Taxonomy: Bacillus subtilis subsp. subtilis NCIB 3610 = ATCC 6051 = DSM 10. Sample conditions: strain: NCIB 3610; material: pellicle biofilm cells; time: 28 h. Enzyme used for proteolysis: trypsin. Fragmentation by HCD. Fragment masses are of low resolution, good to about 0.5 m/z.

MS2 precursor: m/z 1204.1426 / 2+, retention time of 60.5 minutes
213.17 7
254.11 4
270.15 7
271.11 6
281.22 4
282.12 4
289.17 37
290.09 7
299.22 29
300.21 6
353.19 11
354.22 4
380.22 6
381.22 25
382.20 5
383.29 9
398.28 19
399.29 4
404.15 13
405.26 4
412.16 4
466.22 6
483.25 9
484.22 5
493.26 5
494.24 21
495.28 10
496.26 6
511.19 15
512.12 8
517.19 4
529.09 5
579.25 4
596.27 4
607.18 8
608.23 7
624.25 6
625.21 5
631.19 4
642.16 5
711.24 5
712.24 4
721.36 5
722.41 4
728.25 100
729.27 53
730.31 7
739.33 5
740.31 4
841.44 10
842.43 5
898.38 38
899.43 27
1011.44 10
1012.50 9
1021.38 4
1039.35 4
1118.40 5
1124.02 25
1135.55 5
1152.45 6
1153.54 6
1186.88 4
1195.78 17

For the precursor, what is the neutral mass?
Subtract 1.00728 from the m/z and multiply the result by 2: 2406.271 Da.

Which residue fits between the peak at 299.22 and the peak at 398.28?
With a residue mass of 99.07, valine (V) matches the gap of 99.06.

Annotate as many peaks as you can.
289.17 -> y2; 404.15 -> y3; 517.19 -> y4; 631.19 -> y5; 728.25 -> y6; 841.44 -> y7; 898.38 -> y8; 1011.44 -> y9; 299.22 -> b3; 398.28 -> b4; 511.19 -> b5; 624.25 -> b6; 739.33 -> b7; 1152.45 -> b11; 281.22 -> b3-H2O; 380.22 -> b4-H2O; 381.22 -> b4-NH3; 493.26 -> b5-H2O; 494.24 -> b5-NH3; 607.18 -> b6-NH3; 721.36 -> b7-H2O; 1021.38 -> b10-NH3; 1135.55 -> b11-NH3; 483.25 -> a5; 596.27 -> a6; 382.20 -> b4-NH3 13C; 399.29 -> b4 13C; 405.26 -> y3 13C; 729.27 -> y6 13C; 842.43 -> y7 13C; 899.43 -> y8 13C

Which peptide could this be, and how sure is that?
QGIVLIDQNGNPFLGLPNIDNR
Posterior probability: 99%

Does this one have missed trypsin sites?
None present.